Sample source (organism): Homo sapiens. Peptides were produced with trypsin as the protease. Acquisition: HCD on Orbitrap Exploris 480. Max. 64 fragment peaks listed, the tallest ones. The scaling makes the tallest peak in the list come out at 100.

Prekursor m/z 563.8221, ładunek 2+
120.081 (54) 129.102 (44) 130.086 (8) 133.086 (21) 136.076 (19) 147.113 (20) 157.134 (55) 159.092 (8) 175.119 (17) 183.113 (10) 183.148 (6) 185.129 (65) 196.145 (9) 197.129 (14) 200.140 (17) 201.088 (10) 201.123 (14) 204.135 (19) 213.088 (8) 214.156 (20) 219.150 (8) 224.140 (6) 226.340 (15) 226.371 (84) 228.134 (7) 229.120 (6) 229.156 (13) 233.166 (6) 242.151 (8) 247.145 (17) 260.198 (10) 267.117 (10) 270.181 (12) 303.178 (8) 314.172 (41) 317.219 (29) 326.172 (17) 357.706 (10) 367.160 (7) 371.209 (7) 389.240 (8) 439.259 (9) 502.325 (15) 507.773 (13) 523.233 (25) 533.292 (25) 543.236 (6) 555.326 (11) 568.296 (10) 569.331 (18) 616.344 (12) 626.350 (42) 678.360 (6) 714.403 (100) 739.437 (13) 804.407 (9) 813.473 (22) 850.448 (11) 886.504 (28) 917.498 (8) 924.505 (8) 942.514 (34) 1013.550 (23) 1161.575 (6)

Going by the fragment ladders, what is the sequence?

For precursor m/z 563.8221 and charge 2+: neutral mass 1125.630 Da.

y ladder, read from the C-terminal end, beginning with water plus a proton (19.018):
y1 147.113: +128.095 = K
y3 389.240: +242.127 = tentatively E + L/I, or K + N, order unknown
y4 502.325: +113.085 = L/I
y6 714.403: +212.078 = tentatively D + P, order unknown
y7 813.473: +99.070 = V
y8 942.514: +129.041 = E
y9 1013.550: +71.036 = A
From the last y ion to the whole peptide (MH+): 113.09 = L/I

Stepping through the b ions from the N-terminus, beginning from a proton (1.007):
b2 185.129: +184.122 = tentatively A + L/I, order unknown
b3 314.172: +129.043 = E

Partial sequence: LAEV[212.078 Da]L[242.127 Da]K. Leu and Ile weigh the same, so both are written L.

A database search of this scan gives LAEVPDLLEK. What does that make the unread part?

Gap 212.078 -> PD (212.080)
Gap 242.127 -> LE (242.127)
Total: 1125.628 Da calculated, 1125.630 Da from the precursor.

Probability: 98%
Annotated peaks: y1-H2O 129.102 | y1-NH3 130.086 | y1 147.113 | a2 157.134 | b2 185.129 | b3 314.172 | internal-EVP 326.172 | y6 2+ 357.706 | y3 389.240 | internal-PDLL 439.259 | y4 502.325 | internal-PDLLE 568.296 | y6 714.403 | y7 813.473 | y8-H2O 924.505 | y8 942.514 | y9 1013.550